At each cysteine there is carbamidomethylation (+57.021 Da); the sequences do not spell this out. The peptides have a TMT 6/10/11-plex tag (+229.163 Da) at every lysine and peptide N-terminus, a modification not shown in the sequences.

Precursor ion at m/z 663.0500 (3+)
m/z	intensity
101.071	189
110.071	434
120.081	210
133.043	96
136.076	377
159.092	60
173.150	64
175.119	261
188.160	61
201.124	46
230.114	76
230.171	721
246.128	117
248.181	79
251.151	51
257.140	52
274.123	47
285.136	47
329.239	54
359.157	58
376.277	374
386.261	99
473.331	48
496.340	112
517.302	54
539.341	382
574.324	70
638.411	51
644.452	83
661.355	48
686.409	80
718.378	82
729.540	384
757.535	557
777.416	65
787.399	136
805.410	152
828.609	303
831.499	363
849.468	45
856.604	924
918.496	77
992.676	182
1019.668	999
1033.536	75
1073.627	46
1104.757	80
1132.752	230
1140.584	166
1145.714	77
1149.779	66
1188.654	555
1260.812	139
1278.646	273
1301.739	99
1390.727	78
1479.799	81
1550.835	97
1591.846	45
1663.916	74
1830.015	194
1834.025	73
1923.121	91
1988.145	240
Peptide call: EKDLEDLFYK
Estimated probability: 0.99
Could also be: none
Mods: only the fixed ones | Backbone bonds with an ion: 6 of 9 | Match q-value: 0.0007
Peak identities: 120.08 -> Imm-F, 136.08 -> Imm-Y, 230.17 -> whole tag, 376.28 -> y1, 539.34 -> y2, 686.41 -> y3, 831.50 -> b3, 1073.63 -> b5, 1188.65 -> b6, 1301.74 -> b7

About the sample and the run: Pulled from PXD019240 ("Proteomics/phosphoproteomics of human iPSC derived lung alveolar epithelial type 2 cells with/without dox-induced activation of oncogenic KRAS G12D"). Species of origin: Homo sapiens. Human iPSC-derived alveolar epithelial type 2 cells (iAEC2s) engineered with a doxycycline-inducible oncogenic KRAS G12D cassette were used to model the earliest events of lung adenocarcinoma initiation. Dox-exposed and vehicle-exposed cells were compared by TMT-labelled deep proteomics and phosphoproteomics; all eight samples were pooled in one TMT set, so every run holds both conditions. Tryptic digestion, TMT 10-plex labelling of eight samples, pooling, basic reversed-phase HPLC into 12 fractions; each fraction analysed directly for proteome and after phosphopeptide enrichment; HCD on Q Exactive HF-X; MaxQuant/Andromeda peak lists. Recorded for this sample: strain: iPSC line with NKX2-1 GFP and SFTPC tdTomato reporters; material: iPSC-derived alveolar epithelial type 2 cells; genotype: doxycycline-inducible KRAS G12D in AAVS1; extract: whole proteome; tmt mix: doxycycline vs vehicle. Protease for the digest: trypsin. The instrument used was Q Exactive HF-X. These are deconvoluted peaks, so an ion of higher charge, the precursor included, can appear at its 1+ m/z.